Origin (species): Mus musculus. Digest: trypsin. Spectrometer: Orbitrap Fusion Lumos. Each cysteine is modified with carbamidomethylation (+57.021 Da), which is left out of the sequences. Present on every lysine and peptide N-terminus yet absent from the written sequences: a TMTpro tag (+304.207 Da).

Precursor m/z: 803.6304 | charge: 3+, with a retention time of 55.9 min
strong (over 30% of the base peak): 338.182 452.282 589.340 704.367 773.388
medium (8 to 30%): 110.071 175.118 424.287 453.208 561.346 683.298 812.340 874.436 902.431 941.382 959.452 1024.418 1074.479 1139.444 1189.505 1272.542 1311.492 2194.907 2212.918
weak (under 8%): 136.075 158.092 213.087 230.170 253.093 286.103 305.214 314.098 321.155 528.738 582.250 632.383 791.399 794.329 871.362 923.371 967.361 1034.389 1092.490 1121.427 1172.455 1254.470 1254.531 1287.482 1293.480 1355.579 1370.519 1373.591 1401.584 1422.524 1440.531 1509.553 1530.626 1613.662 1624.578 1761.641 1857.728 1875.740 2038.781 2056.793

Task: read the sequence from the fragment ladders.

A neutral mass of 2407.869 Da follows from the precursor at m/z 803.6304 with charge 3+.

Series: y; read from: C-terminus; start: water plus a proton (19.018):
y1 175.118: +156.100 = R
y2 338.182: +163.064 = Y
y3 453.208: +115.026 = D
y4 582.250: +129.042 = E
y5 683.298: +101.048 = T
y6 812.340: +129.042 = E
y7 941.382: +129.042 = E
Gap from the last y ion to MH+: 1467.49 = a gap of unknown composition

b series from the N-terminal end, starting value H+ (1.007):
b1 452.282: +451.275 = F with the terminal +304.21
b2 589.340: +137.058 = H
b3 704.367: +115.027 = D
b4 871.362: +166.995 = S(+79.97)
b 1172.455: +301.093 = tentatively D + W, order unknown
b 1287.482: +115.027 = D

Joining the ladders at b 1287.482 and y 941.382: 181.02 = T(+79.97)

Combined: FHDS(ph)(301.093 Da)DT(ph)EETEDYR. These steps give only the mass of each gap.

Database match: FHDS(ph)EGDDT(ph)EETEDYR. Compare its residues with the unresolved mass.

EGD accounts for the 301.093 gap (calc. 301.091).
Its calculated mass is 2407.869 Da, and the precursor gives 2407.869.

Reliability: almost certain, 99%
Annotated peaks:
110.071 imm. H
136.075 imm. Y
158.092 y1-NH3
175.118 y1
253.093 int HD
305.214 cleaved tag
321.155 y2-NH3
338.182 y2
424.287 a1
452.282 b1
453.208 y3
561.346 a2
582.250 y4
589.340 b2
683.298 y5
704.367 b3
773.388 b4-H3PO4
794.329 y6-H2O
812.340 y6
871.362 b4
902.431 b5-H3PO4
923.371 y7-H2O
941.382 y7
959.452 b6-H3PO4
1024.418 y8-H3PO4
1074.479 b7-H3PO4
1139.444 y9-H3PO4
1172.455 b7
1189.505 b8-H3PO4
1254.470 y10-H3PO4
1287.482 b8
1311.492 y11-H3PO4
1370.519 b9-H3PO4
1440.531 y12-H3PO4